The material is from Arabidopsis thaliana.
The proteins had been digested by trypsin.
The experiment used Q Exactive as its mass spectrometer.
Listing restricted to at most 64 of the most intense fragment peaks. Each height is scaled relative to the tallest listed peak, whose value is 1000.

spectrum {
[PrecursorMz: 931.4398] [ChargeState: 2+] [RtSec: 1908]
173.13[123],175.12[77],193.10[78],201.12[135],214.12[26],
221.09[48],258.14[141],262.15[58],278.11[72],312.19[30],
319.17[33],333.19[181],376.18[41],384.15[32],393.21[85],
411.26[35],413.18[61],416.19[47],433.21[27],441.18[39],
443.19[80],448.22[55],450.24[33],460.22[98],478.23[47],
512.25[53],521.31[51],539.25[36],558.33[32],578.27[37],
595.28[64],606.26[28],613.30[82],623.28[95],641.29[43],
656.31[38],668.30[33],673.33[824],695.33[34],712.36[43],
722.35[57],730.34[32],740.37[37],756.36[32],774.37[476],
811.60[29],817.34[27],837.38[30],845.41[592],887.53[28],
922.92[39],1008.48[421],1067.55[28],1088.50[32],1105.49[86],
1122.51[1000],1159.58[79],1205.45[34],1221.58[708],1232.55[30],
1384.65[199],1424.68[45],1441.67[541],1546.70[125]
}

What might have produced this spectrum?
1. SLGYGYVNYATPQDASR (99%)

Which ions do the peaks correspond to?
1122.51  y10
673.33  y6
1221.58  y11
845.41  y8
1441.67  y13
774.37  y7
1008.48  y9
1384.65  y12
333.19  y3
258.14  b3
201.12  b2
173.13  a2
460.22  b5-H2O
623.28  b6-H2O
1105.49  y10-NH3
613.30  a6
193.10  internal GY-CO
175.12  y1
278.11  internal NY
262.15  y2
722.35  b7-H2O
448.22  y4
221.09  internal GY
478.23  b5
641.29  b6
712.36  a7
922.92  precursor-NH3²⁺
441.18  internal GYGY
656.31  y6-NH3
740.37  b7
450.24  a5
384.15  internal YGY
756.36  y7-H2O
1088.50  b10
837.38  b8-NH3
214.12  internal VN

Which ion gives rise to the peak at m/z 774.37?
At m/z 774.37: y7, corresponding to the last 7 residues (TPQDASR), charge 1+.

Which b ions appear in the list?
b2, b3, b5, b6, b7 and b10.

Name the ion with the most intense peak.
m/z 1122.51 is identified as y10, representing the last 10 residues (NYATPQDASR), charge 1+.

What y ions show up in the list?
y1, y2, y3, y4, y6, y7, y8, y9, y10, y11, y12 and y13.